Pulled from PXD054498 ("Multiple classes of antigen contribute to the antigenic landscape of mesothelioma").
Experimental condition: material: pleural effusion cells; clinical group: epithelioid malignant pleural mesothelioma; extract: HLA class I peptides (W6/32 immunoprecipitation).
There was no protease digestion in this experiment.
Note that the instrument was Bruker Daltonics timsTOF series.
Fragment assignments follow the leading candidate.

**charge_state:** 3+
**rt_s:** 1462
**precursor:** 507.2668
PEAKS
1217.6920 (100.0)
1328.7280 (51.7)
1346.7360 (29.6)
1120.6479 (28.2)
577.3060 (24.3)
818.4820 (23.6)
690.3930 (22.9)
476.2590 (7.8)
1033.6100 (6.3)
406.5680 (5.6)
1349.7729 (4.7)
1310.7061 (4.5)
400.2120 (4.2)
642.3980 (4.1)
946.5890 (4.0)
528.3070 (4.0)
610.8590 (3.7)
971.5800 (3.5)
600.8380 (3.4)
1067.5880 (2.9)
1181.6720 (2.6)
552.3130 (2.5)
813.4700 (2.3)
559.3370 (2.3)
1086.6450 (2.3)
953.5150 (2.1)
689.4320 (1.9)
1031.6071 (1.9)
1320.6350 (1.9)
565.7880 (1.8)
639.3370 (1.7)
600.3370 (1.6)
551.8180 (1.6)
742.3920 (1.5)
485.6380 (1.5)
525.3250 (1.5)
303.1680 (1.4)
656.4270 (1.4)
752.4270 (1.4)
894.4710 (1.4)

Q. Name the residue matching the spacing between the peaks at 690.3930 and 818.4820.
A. The peaks are 128.0890 apart, matching lysine (K) with residue mass 128.0950.

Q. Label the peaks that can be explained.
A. 476.2590: y4; 577.3060: y5 +T; 690.3930: y6 +L; 818.4820: y7 +K; 946.5890: y8 +K; 1033.6100: y9 +S; 1120.6479: y10 +S; 1217.6920: y11 +P; 406.5680: y11^3+; 1346.7360: y12 +E; 551.8180: y10-H2O^2+; 552.3130: y10-NH3^2+; 600.3370: y11-H2O^2+; 600.8380: y11-NH3^2+; 1328.7280: y12-H2O; 303.1680: int(SSK); 400.2120: int(PSSK); 528.3070: int(PSSKK)

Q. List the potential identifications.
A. (ac)-MEPSSKKLTGRLM
Posterior probability: 0.99